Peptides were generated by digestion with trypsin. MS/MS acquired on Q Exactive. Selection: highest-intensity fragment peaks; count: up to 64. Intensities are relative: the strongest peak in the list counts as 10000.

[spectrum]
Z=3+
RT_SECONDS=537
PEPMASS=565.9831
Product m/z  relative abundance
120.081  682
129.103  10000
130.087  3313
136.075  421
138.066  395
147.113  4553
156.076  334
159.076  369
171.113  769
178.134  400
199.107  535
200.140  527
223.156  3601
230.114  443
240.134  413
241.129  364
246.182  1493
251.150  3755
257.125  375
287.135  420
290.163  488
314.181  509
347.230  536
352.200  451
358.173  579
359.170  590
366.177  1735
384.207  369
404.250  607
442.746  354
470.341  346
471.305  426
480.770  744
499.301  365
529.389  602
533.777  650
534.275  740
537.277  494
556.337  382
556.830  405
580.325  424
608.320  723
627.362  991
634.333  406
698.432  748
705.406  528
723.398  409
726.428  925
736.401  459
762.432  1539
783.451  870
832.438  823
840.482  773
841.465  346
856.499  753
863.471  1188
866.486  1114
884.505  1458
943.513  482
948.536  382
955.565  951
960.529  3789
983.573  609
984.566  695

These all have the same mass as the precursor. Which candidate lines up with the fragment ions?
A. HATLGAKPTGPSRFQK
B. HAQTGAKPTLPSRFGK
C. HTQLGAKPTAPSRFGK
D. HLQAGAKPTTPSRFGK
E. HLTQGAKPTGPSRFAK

HLTQGAKPTGPSRFAK, option E. Match counts for b and y ions: 2 for A, 1 for B, 9 for C, 3 for D and 13 for E.

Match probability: 0.99
Annotation:
m/z 120.08: Imm-F
m/z 129.10: y1-H2O+
m/z 130.09: y1-NH3+
m/z 147.11: y1+
m/z 159.08: int. TG
m/z 171.11: int. PT-CO
m/z 199.11: int. PT
m/z 200.14: y2-H2O+
m/z 223.16: a2+
m/z 230.11: int. TQ
m/z 251.15: b2+
m/z 257.13: int. QGA
m/z 287.14: int. TQG
m/z 352.20: b3+
m/z 358.17: int. TQGA
m/z 480.77: y9++
m/z 537.28: b5+
m/z 580.33: y11++
m/z 608.32: b6+
m/z 705.41: y6+
m/z 723.40: y14++
m/z 736.40: b7+
m/z 762.43: y7+
m/z 863.47: y8+
m/z 943.51: y9-NH3+
m/z 960.53: y9+